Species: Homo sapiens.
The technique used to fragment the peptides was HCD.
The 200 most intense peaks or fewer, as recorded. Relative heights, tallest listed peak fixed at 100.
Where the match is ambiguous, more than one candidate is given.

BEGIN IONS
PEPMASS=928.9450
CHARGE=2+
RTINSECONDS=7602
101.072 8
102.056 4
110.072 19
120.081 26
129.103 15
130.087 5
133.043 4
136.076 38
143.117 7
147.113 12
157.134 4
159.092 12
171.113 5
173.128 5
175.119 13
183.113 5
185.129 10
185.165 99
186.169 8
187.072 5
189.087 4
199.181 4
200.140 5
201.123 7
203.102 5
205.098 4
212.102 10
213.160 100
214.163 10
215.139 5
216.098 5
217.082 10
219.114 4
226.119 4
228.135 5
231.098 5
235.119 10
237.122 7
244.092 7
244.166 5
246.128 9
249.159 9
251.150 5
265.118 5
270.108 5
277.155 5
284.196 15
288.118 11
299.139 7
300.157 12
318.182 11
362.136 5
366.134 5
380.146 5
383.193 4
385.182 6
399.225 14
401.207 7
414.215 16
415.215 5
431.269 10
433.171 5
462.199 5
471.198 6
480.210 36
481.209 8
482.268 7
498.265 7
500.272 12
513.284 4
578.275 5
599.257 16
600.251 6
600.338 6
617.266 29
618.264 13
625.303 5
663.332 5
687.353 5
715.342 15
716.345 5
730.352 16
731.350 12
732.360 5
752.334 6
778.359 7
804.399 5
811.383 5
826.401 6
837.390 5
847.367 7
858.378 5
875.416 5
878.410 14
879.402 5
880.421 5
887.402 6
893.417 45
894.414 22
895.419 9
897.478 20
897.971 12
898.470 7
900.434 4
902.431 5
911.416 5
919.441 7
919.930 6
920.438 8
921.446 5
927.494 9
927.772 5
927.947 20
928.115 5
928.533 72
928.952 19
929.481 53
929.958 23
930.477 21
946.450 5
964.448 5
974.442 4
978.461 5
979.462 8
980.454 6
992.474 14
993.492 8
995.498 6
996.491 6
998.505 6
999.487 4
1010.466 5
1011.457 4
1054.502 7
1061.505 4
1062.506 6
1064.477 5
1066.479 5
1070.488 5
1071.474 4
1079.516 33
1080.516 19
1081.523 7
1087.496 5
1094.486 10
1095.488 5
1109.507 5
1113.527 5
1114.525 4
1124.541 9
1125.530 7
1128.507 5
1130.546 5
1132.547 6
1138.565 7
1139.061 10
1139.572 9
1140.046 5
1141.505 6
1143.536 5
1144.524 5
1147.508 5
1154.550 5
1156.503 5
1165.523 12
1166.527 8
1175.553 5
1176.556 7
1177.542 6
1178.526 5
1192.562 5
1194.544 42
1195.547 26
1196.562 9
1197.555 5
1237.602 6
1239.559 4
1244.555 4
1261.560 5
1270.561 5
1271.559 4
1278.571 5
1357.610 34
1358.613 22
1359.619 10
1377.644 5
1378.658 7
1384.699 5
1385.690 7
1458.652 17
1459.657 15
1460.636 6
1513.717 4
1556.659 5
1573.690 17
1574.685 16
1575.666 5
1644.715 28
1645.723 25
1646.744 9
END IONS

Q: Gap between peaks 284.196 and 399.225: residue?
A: For a gap of 115.029, the match is aspartate (D), with residue mass 115.027.

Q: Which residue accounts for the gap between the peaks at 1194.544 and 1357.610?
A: Between the peaks lies a gap of 163.066, matching tyrosine (Y), for which the residue mass is 163.063.

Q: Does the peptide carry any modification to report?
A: No, none.

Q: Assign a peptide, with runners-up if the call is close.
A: {"VLADTYDSVYLHPNSY": 0.99}

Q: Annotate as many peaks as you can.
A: 480.210 [y4] | 617.266 [y5 +H] | 730.352 [y6 +L] | 893.417 [y7 +Y] | 992.474 [y8 +V] | 1079.516 [y9 +S] | 1194.544 [y10 +D] | 1357.610 [y11 +Y] | 1458.652 [y12 +T] | 1573.690 [y13 +D] | 1644.715 [y14 +A] | 879.402 [y15(2+) +L] | 213.160 [b2 +VL] | 284.196 [b3 +A] | 399.225 [b4 +D] | 500.272 [b5 +T] | 663.332 [b6 +Y] | 778.359 [b7 +D] | 366.134 [y3-NH3] | 462.199 [y4-H2O] | 599.257 [y5-H2O] | 875.416 [y7-H2O] | 1061.505 [y9-H2O] | 1556.659 [y13-NH3] | 482.268 [b5-H2O] | 946.450 [b9-H2O] | 1109.507 [b10-H2O] | 185.165 [a2] | 919.930 [precursor-H2O(2+)] | 157.134 [internal-LA-CO] | 185.129 [internal-LA] | 187.072 [internal-AD] | 189.087 [internal-DT-CO] | 212.102 [internal-PN] | 217.082 [internal-DT] | 235.119 [internal-HP] | 237.122 [internal-TY-CO] | 249.159 [internal-YL-CO] | 251.150 [internal-LH] | 265.118 [internal-TY] | 270.108 [internal-ADT-H2O] | 277.155 [internal-YL] | 288.118 [internal-ADT] | 300.157 [internal-LAD] | 362.136 [internal-DTY-H2O] | 380.146 [internal-DTY] | 414.215 [internal-YLH] | 513.284 [internal-VYLH] | 110.072 [imm. H] | 136.076 [imm. Y] | 186.169 [a2+i] | 214.163 [b2+i] | 415.215 [internal-YLH+i] | 481.209 [y4+i] | 618.264 [y5+i] | 731.350 [y6+i] | 732.360 [y6+2i] | 894.414 [y7+i] | 895.419 [y7+2i] | 920.438 [precursor-H2O(2+)+i] | 1062.506 [y9-H2O+i] | 1080.516 [y9+i] | 1081.523 [y9+2i] | 1195.547 [y10+i] | 1358.613 [y11+i] | 1359.619 [y11+2i] | 1459.657 [y12+i] | 1574.685 [y13+i] | 1645.723 [y14+i]